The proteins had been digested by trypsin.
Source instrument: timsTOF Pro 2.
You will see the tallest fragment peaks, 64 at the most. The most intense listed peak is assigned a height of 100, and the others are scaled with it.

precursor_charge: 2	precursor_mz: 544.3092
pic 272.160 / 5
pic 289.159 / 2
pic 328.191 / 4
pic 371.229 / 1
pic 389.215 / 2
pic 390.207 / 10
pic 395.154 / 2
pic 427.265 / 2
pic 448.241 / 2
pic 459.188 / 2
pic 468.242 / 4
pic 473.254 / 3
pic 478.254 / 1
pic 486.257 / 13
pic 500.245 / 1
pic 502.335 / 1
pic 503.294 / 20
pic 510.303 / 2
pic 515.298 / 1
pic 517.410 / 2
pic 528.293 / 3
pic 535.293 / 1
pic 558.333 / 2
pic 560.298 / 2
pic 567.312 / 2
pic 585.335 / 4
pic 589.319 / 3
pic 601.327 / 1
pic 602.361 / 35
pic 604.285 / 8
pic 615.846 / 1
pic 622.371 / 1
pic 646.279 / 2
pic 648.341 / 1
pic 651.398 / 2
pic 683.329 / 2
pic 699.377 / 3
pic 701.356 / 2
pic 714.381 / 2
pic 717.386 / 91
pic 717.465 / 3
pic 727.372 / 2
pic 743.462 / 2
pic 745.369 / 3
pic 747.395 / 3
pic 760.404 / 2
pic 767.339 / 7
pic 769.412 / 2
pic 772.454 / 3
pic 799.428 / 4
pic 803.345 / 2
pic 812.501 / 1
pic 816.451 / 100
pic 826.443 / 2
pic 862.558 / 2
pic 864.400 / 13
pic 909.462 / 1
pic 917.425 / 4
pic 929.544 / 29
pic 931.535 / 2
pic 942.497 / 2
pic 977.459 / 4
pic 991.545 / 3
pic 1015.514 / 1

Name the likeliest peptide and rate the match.
SAIVDVLTNR (high, 99%)

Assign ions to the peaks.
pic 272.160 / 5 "b3"
pic 289.159 / 2 "y2"
pic 328.191 / 4 "?"
pic 371.229 / 1 "b4"
pic 389.215 / 2 "?"
pic 390.207 / 10 "y3"
pic 395.154 / 2 "?"
pic 427.265 / 2 "?"
pic 448.241 / 2 "?"
pic 459.188 / 2 "?"
pic 468.242 / 4 "b5-H2O"
pic 473.254 / 3 "?"
pic 478.254 / 1 "?"
pic 486.257 / 13 "b5"
pic 500.245 / 1 "?"
pic 502.335 / 1 "?"
pic 503.294 / 20 "y4"
pic 510.303 / 2 "?"
pic 515.298 / 1 "?"
pic 517.410 / 2 "?"
pic 528.293 / 3 "?"
pic 535.293 / 1 "precursor-H2O++"
pic 558.333 / 2 "?"
pic 560.298 / 2 "?"
pic 567.312 / 2 "b6-H2O"
pic 585.335 / 4 "b6"
pic 589.319 / 3 "?"
pic 601.327 / 1 "?"
pic 602.361 / 35 "y5"
pic 604.285 / 8 "?"
pic 615.846 / 1 "?"
pic 622.371 / 1 "?"
pic 646.279 / 2 "?"
pic 648.341 / 1 "?"
pic 651.398 / 2 "?"
pic 683.329 / 2 "?"
pic 699.377 / 3 "y6-H2O"
pic 701.356 / 2 "?"
pic 714.381 / 2 "?"
pic 717.386 / 91 "y6"
pic 717.465 / 3 "?"
pic 727.372 / 2 "?"
pic 743.462 / 2 "?"
pic 745.369 / 3 "?"
pic 747.395 / 3 "?"
pic 760.404 / 2 "?"
pic 767.339 / 7 "?"
pic 769.412 / 2 "?"
pic 772.454 / 3 "?"
pic 799.428 / 4 "y7-NH3"
pic 803.345 / 2 "?"
pic 812.501 / 1 "?"
pic 816.451 / 100 "y7"
pic 826.443 / 2 "?"
pic 862.558 / 2 "?"
pic 864.400 / 13 "?"
pic 909.462 / 1 "?"
pic 917.425 / 4 "?"
pic 929.544 / 29 "y8"
pic 931.535 / 2 "?"
pic 942.497 / 2 "?"
pic 977.459 / 4 "?"
pic 991.545 / 3 "?"
pic 1015.514 / 1 "?"

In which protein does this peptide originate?
Annexin A9 (ANXA9, O76027), residues 62 to 71.

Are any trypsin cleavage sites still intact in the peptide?
Missed sites: 0.

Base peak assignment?
The peak at m/z 816.451 belongs to y7, i.e. the last 7 residues (VDVLTNR), charge 1+.

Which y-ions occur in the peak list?
y2, y3, y4, y5, y6, y7 and y8.